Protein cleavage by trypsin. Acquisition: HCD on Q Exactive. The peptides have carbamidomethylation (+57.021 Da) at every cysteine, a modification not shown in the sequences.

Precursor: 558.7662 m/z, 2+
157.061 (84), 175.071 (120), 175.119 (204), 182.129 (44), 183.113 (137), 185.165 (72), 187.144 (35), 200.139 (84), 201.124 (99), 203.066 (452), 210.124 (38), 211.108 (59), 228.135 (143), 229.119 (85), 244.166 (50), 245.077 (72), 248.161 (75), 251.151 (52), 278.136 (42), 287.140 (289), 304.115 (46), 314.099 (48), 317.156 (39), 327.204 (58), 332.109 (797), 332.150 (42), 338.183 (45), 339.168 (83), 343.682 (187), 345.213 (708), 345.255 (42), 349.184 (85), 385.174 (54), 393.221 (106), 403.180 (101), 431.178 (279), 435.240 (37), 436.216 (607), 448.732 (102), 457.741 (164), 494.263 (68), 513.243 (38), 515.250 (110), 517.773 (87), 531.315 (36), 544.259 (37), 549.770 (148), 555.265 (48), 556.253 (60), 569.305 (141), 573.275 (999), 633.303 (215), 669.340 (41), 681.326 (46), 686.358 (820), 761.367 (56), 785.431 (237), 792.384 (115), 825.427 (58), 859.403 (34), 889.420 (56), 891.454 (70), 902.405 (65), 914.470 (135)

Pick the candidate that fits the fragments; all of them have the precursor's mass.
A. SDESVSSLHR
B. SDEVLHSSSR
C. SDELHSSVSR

B = SDEVLHSSSR.

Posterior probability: 99%
Matched peaks:
* 573.275 = y5
* 686.358 = y6
* 332.109 = b3
* 436.216 = y4
* 203.066 = b2
* 287.140 = y5++
* 431.178 = b4
* 785.431 = y7
* 175.119 = y1
* 343.682 = y6++
* 457.741 = y8++
* 549.770 = precursor-H2O++
* 914.470 = y8
* 175.071 = a2
* 515.250 = y9++
* 393.221 = y7++
* 448.732 = y8-H2O++
* 403.180 = a4
* 201.124 = int EV-CO
* 229.119 = int EV
* 349.184 = y3
* 245.077 = int DE
* 556.253 = y5-NH3
* 211.108 = int EV-H2O
* 251.151 = int LH
* 555.265 = y5-H2O
* 314.099 = b3-H2O
* 681.326 = b6
* 304.115 = a3
* 338.183 = int LHS
* 278.136 = y5-H2O++
* 669.340 = y6-NH3
* 544.259 = b5